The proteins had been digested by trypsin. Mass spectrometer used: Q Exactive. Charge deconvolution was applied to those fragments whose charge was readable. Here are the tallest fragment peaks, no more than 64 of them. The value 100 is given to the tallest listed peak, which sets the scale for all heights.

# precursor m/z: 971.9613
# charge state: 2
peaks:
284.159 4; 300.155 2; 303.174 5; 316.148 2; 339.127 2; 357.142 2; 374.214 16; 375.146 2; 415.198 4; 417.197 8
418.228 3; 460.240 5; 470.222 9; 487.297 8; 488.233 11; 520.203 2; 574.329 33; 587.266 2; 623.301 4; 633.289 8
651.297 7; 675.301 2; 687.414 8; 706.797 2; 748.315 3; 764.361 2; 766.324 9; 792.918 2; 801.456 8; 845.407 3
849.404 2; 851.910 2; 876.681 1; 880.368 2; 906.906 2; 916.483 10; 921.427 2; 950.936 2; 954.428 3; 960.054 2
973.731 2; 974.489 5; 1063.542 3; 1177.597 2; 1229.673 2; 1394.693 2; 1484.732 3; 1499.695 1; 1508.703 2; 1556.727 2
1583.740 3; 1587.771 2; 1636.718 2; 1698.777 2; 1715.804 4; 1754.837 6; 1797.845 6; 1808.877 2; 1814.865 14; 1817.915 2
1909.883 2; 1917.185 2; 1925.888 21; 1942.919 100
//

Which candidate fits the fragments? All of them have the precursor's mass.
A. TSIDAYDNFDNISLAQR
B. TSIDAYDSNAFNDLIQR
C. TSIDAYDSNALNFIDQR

Pick A, TSIDAYDNFDNISLAQR.

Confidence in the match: high
Matched peaks:
b3-H2O	284.16
internal IDA	300.16
y2	303.17
internal SID	316.15
y3	374.21
b4	417.20
a5	460.24
b5-H2O	470.22
y4	487.30
b5	488.23
y5	574.33
a6	623.30
b6-H2O	633.29
b6	651.30
y6	687.41
b7-H2O	748.32
b7	766.32
y7	801.46
b8	880.37
y8	916.48
y16++	921.43
y9	1063.54
y10	1177.60
y13-H2O	1508.70
y15	1754.84
p	1942.92